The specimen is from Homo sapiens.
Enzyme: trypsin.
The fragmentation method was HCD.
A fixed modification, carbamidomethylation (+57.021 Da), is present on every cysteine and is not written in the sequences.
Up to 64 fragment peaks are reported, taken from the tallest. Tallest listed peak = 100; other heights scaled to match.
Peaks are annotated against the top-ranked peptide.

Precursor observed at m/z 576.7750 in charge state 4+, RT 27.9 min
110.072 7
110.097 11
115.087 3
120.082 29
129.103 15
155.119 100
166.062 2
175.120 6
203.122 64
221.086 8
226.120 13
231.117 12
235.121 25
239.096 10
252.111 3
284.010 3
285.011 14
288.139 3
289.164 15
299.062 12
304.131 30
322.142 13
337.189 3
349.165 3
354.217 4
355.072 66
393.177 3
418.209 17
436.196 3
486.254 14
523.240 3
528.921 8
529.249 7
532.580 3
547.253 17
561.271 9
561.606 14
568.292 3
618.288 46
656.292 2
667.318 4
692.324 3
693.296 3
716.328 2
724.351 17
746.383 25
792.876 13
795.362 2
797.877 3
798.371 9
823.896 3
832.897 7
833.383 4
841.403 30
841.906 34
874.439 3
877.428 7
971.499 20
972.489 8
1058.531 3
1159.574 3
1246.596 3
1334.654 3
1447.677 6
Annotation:
175.120: y1
289.164: y3
418.209: y4
547.253: y5
618.288: y6
746.383: y7
874.439: y8
971.499: y9
486.254: y9++
1058.531: y10
1159.574: y11
1246.596: y12
667.318: y13++
1447.677: y14
724.351: y14++
792.876: y15++
528.921: y15+++
841.403: y16++
561.271: y16+++
231.117: b2
529.249: y5-H2O
832.897: y16-NH3++
203.122: a2
226.120: internal PQ
235.121: internal PH
252.111: internal HN
304.131: internal SSF-H2O
322.142: internal SSF
349.165: internal PHN
354.217: internal PQK
393.177: internal SSFA
436.196: internal PHNS
110.072: H immonium
120.082: F immonium
561.606: y16+++ isotope
841.906: y16++ isotope
Possible identities: {"VMSSFAPHNSSTSPQKAEEGGR": "99%"}
Modifications: none; Chemical formula: C95H150N30O35S; Error: +4.7 ppm; Matched intensity: 63%; Protein's organism: Homo sapiens; Measured neutral mass: 2303.071 Da; Order not shown by the fragments: V1-M2, S3-A6